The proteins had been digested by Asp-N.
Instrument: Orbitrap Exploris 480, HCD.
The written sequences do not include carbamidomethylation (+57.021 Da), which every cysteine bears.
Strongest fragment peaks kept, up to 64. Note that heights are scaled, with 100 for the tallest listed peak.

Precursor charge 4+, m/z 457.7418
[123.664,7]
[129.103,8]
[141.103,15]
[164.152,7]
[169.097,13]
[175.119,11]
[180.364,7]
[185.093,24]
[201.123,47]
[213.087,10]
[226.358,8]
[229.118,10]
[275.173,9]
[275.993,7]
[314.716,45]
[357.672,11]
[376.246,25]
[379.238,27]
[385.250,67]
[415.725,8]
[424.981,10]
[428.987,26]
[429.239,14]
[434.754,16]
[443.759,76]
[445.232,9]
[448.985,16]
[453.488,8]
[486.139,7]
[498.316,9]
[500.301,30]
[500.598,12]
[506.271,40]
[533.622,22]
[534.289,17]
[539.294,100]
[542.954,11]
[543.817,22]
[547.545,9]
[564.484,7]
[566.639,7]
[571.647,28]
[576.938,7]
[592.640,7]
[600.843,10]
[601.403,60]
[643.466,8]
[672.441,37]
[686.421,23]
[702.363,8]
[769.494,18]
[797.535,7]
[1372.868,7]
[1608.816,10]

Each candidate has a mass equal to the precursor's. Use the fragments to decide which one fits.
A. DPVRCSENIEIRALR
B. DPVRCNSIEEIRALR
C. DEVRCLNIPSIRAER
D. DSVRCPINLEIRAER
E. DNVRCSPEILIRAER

Candidate B, DPVRCNSIEEIRALR.

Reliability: 99%
Marked peaks: 175.119 y1, 185.093 a2, 201.123 int SI, 213.087 b2, 314.716 y5²⁺, 379.238 y6²⁺, 428.987 y14⁴⁺, 429.239 y14⁴⁺+i, 434.754 y7-H2O²⁺, 443.759 y7²⁺, 453.488 precursor-NH3⁴⁺, 498.316 y4-NH3, 500.301 y8²⁺, 506.271 y12³⁺, 539.294 y13³⁺, 543.817 y9²⁺, 571.647 y14³⁺, 600.843 y10²⁺